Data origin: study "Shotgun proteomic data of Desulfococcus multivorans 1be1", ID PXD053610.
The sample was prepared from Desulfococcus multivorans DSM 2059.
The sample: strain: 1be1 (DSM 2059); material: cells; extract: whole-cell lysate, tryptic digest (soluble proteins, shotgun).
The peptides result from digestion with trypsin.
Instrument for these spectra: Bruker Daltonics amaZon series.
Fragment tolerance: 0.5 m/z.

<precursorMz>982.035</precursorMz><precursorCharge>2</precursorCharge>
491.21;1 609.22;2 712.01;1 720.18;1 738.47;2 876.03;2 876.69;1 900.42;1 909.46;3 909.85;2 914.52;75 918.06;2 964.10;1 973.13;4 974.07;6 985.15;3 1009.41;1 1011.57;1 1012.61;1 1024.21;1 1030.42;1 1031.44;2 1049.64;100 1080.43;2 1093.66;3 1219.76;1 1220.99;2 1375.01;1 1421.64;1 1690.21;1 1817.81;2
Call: VLNVVGRPVDGLGPVSQEK
Est. probability: 0.90
Mods: none
Molecular formula: C86H147N25O27
Intensity explained: 81%
Backbone bonds with an ion: 4 of 18
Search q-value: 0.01
Source protein: ATP synthase subunit beta (atpD, S7TQ28)
Location: 95-113
Organism: Desulfococcus multivorans
Order not fixed by the main ion series: V1-L2, N3-R7, P8-D10, G11-L12, G13-K19
Peak identities:
| m/z | ion |
|---|---|
| 738.47 | b7 |
| 876.03 | y17^2 |
| 914.52 | y9 |
| 973.13 | precursor-18^2 |
| 1011.57 | y10-18 |
| 1049.64 | b10 |
| 1219.76 | b12 |